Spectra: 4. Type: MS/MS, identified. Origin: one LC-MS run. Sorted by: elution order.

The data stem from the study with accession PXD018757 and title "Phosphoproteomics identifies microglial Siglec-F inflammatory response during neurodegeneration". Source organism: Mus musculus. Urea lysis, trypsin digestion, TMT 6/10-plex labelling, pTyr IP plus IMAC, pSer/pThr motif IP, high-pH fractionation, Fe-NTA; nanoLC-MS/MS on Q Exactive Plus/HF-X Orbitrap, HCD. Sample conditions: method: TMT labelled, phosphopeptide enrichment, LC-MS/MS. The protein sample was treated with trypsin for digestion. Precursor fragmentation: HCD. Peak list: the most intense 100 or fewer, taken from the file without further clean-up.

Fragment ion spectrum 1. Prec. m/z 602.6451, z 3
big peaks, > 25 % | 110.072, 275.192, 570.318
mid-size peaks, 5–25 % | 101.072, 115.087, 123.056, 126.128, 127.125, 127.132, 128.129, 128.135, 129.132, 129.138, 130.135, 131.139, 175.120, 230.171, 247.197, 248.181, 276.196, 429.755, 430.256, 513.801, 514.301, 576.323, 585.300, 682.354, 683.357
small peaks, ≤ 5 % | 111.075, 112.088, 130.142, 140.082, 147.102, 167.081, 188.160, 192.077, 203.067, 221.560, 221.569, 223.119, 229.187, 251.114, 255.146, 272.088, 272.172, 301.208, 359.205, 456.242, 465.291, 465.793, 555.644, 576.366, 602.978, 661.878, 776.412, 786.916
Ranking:
1) [TMT6plex]-AQTTARVS[Phospho]PPESPR | probable
Bonds covered: 7 of 13
Residues the ladder does not order: Q2-R6, V7-S8, P10-E11
Identified fragments: 101.07 -> Q immonium, 112.09 -> R-NH3 immonium, 126.13 -> tag reporter, 127.13 -> tag reporter, 127.13 -> tag reporter, 128.13 -> tag reporter, 128.14 -> tag reporter, 129.13 -> tag reporter, 129.14 -> tag reporter, 130.14 -> tag reporter, 130.14 -> tag reporter, 131.14 -> tag reporter, 175.12 -> y1, 230.17 -> whole tag, 255.15 -> y2-NH3, 272.17 -> y2, 301.21 -> b1, 359.21 -> y3, 429.76 -> b6 2+, 430.26 -> b6 2+ iso1, 513.80 -> b8-H3PO4 2+, 585.30 -> y5, 682.35 -> y6, 683.36 -> y6 iso1

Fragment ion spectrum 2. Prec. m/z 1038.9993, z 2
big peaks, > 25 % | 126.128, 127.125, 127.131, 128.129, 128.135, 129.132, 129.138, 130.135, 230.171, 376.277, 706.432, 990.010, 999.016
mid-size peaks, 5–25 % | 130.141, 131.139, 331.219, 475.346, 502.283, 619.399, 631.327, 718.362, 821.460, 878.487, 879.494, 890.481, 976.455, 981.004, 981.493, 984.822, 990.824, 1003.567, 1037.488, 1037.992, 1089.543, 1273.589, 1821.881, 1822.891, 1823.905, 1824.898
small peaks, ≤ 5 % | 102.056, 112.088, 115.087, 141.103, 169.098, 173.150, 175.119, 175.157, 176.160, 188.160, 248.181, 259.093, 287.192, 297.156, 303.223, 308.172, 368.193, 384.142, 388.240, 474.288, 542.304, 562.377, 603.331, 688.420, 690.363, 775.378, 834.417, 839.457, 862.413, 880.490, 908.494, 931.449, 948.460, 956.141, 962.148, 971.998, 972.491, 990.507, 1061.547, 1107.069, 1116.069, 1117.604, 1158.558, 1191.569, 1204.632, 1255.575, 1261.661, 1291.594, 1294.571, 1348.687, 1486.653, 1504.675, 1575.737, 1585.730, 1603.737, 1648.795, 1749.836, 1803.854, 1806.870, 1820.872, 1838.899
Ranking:
1) [TMT6plex]-TGNESGSNLS[Phospho]DSGSVK[TMT6plex] | confident
Bonds covered: 15 of 15
Residues the ladder does not order: none
Identified fragments: 102.06 -> E immonium, 126.13 -> tag reporter, 127.13 -> tag reporter, 127.13 -> tag reporter, 128.13 -> tag reporter, 128.14 -> tag reporter, 129.13 -> tag reporter, 129.14 -> tag reporter, 130.14 -> tag reporter, 130.14 -> tag reporter, 131.14 -> tag reporter, 230.17 -> whole tag, 303.22 -> a1, 331.22 -> b1, 376.28 -> y1, 388.24 -> b2, 474.29 -> a3, 475.35 -> y2, 502.28 -> b3, 562.38 -> y3, 603.33 -> a4, 619.40 -> y4, 631.33 -> b4, 688.42 -> y5-H2O, 690.36 -> a5, 706.43 -> y5, 718.36 -> b5, 775.38 -> b6, 821.46 -> y6, 834.42 -> a7, 862.41 -> b7, 890.48 -> y7-H3PO4, 948.46 -> a8, 976.46 -> b8, 990.01 -> precursor-H3PO4 2+, 990.51 -> precursor-H3PO4 2+ iso1, 1003.57 -> y8-H3PO4, 1061.55 -> a9, 1089.54 -> b9, 1117.60 -> y9-H3PO4, 1158.56 -> b10-H3PO4, 1204.63 -> y10-H3PO4, 1261.66 -> y11-H3PO4, 1273.59 -> b11-H3PO4, 1348.69 -> y12-H3PO4, 1504.68 -> b14-H3PO4, 1603.74 -> b15-H3PO4, 1648.80 -> y15-H3PO4

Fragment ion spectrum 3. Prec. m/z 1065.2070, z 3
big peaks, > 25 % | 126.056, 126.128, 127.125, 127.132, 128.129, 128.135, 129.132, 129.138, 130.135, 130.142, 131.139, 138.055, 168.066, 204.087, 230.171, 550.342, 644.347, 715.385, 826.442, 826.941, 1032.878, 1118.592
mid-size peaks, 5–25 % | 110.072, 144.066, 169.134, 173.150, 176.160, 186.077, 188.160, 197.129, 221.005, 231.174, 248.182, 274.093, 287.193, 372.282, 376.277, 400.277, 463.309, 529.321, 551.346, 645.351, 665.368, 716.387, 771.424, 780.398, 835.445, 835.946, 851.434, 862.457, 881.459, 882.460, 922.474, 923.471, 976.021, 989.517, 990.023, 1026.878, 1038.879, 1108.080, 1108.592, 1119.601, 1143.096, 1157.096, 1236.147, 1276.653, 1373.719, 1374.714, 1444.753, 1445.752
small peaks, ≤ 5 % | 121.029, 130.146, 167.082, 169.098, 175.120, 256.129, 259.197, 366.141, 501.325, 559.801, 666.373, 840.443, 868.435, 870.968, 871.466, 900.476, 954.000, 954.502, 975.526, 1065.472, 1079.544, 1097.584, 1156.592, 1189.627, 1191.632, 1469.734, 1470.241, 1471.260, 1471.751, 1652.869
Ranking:
1) [TMT6plex]-GLEDAPS[Phospho]PSK[TMT6plex]GGDAPSAPVAADDSSK[TMT6plex] | confident
Bonds covered: 18 of 25
Protein: Testis-specific Y-encoded-like protein 4 (Tspyl4, Q8VD63)
Taxon: Mus musculus
Residues the ladder does not order: P6-S7, P8-D13, P18-V19
Identified fragments: 126.13 -> tag reporter, 127.13 -> tag reporter, 127.13 -> tag reporter, 128.13 -> tag reporter, 128.14 -> tag reporter, 129.13 -> tag reporter, 129.14 -> tag reporter, 130.14 -> tag reporter, 130.14 -> tag reporter, 130.15 -> tag reporter, 131.14 -> tag reporter, 169.10 -> int AP, 169.13 -> int PV-CO, 197.13 -> int PV, 230.17 -> whole tag, 231.17 -> whole tag iso1, 256.13 -> int APS, 259.20 -> a1, 287.19 -> b1, 372.28 -> a2, 376.28 -> y1, 400.28 -> b2, 463.31 -> y2, 501.33 -> a3, 529.32 -> b3, 550.34 -> y3, 551.35 -> y3 iso1, 559.80 -> y9 2+, 644.35 -> b4, 645.35 -> b4 iso1, 665.37 -> y4, 666.37 -> y4 iso1, 715.39 -> b5, 716.39 -> b5 iso1, 771.42 -> int PSK[TMT6plex]GGD, 780.40 -> y5, 826.44 -> b13-H3PO4 2+, 826.94 -> b13-H3PO4 2+ iso1, 851.43 -> y6, 881.46 -> b7-H3PO4, 882.46 -> b7-H3PO4 iso1, 922.47 -> y7, 923.47 -> y7 iso1, 954.00 -> b16-H3PO4 2+, 954.50 -> b16-H3PO4 2+ iso1, 989.52 -> b17-H3PO4 2+, 990.02 -> b17-H3PO4 2+ iso1, 1108.08 -> y19 2+, 1108.59 -> y19 2+ iso1, 1118.59 -> y9, 1119.60 -> y9 iso1, 1189.63 -> y10, 1276.65 -> y11, 1373.72 -> y12, 1374.71 -> y12 iso1, 1444.75 -> y13, 1445.75 -> y13 iso1

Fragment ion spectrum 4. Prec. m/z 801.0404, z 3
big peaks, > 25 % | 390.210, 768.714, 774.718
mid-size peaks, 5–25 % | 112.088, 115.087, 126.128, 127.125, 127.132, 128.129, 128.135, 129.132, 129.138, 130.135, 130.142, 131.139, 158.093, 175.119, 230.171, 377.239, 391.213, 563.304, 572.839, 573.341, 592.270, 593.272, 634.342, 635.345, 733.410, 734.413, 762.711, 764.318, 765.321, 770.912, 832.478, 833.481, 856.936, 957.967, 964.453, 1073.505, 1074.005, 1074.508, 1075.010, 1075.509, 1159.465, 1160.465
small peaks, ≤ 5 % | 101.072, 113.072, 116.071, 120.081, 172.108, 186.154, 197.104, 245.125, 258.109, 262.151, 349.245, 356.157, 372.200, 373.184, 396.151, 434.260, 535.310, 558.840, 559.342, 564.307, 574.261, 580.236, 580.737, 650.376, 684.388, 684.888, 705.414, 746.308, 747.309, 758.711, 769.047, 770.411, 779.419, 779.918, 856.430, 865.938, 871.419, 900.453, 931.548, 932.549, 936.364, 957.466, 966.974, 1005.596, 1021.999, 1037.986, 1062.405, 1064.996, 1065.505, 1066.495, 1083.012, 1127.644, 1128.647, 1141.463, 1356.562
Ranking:
1) [TMT6plex]-FGEAVVVGRPGS[Phospho]GDGDSDQSR | confident
Bonds covered: 14 of 20
Protein: Voltage-dependent R-type calcium channel subunit alpha-1E (Cacna1e, Q61290)
Taxon: Mus musculus
Residues the ladder does not order: G8-R9, P10-S12, G13-D14, G15-D16, S17-D18
Identified fragments: 101.07 -> Q immonium, 112.09 -> R-NH3 immonium, 120.08 -> F immonium, 126.13 -> tag reporter, 127.13 -> tag reporter, 127.13 -> tag reporter, 128.13 -> tag reporter, 128.14 -> tag reporter, 129.13 -> tag reporter, 129.14 -> tag reporter, 130.14 -> tag reporter, 130.14 -> tag reporter, 131.14 -> tag reporter, 158.09 -> y1-NH3, 175.12 -> y1, 230.17 -> whole tag, 245.13 -> y2-NH3, 258.11 -> int GEA, 262.15 -> y2, 349.25 -> a1, 372.20 -> y3-H2O, 373.18 -> y3-NH3, 377.24 -> b1, 390.21 -> y3, 391.21 -> y3 iso1, 434.26 -> b2, 535.31 -> a3, 563.30 -> b3, 564.31 -> b3 iso1, 572.84 -> b9 2+, 573.34 -> b9 2+ iso1, 574.26 -> y5-H2O, 580.24 -> y12-H3PO4 2+, 580.74 -> y12-H3PO4 2+ iso1, 592.27 -> y5, 593.27 -> y5 iso1, 634.34 -> b4, 635.35 -> b4 iso1, 684.39 -> b12-H3PO4 2+, 684.89 -> b12-H3PO4 2+ iso1, 705.41 -> a5, 733.41 -> b5, 734.41 -> b5 iso1, 746.31 -> y7-H2O, 747.31 -> y7-H2O iso1, 764.32 -> y7, 765.32 -> y7 iso1, 770.41 -> b14-H3PO4 2+, 832.48 -> b6, 833.48 -> b6 iso1, 856.43 -> b16-H3PO4 2+, 931.55 -> b7, 932.55 -> b7 iso1, 936.36 -> y9, 957.47 -> b18-H3PO4 2+, 1062.41 -> y11-H3PO4, 1127.64 -> b9-NH3, 1128.65 -> b9-NH3 iso1, 1159.47 -> y12-H3PO4, 1160.47 -> y12-H3PO4 iso1